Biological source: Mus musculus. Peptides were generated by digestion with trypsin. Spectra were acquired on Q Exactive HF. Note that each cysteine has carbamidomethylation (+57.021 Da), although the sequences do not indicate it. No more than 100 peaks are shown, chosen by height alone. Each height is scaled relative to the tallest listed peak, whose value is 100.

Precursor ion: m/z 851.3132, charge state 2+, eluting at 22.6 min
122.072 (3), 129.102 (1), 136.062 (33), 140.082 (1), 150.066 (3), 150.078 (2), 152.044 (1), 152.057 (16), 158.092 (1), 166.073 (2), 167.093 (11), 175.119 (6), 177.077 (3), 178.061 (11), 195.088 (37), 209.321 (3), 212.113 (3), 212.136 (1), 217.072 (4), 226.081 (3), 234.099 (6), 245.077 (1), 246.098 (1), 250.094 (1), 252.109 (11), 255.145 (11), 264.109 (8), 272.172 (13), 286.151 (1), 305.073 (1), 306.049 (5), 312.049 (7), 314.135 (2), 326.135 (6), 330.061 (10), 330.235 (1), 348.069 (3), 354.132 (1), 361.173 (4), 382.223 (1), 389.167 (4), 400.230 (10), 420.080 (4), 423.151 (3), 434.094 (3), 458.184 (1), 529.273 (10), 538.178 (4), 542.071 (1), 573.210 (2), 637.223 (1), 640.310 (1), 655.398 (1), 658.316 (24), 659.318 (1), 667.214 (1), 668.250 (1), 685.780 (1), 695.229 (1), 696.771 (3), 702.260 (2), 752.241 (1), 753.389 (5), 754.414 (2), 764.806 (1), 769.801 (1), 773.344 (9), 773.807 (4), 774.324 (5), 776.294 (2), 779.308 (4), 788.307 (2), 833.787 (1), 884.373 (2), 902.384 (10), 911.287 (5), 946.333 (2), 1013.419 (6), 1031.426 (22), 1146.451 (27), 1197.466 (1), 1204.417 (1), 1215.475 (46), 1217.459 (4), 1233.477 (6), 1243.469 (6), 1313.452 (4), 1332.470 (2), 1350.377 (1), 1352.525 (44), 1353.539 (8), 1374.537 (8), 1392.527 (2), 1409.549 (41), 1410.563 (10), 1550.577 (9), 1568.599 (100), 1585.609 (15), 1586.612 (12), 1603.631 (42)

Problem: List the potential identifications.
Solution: GHGHS[Phospho]DEEDEEQPR, firm, 99%

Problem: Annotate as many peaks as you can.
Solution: 158.092 y1-17, 167.093 a2, 175.119 y1, 177.077 b2-18, 195.088 b2, 234.099 b3-18, 245.077 internal DE, 252.109 b3, 255.145 y2-17, 272.172 y2, 361.173 a4, 382.223 y3-18, 389.167 b4, 400.230 y3, 529.273 y4, 573.210 b6-98, 640.310 y5-18, 658.316 y5, 659.318 y5 iso1, 702.260 b7-98, 773.344 y6, 773.807 y13-98^2+, 884.373 y7-18, 902.384 y7, 946.333 b9-98, 1013.419 y8-18, 1031.426 y8, 1146.451 y9, 1204.417 b11-98, 1215.475 y10-98, 1313.452 y10, 1332.470 b12-98, 1352.525 y11-98, 1353.539 y11-98 iso1, 1409.549 y12-98, 1410.563 y12-98 iso1

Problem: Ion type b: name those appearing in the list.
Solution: b2, b3 and b4.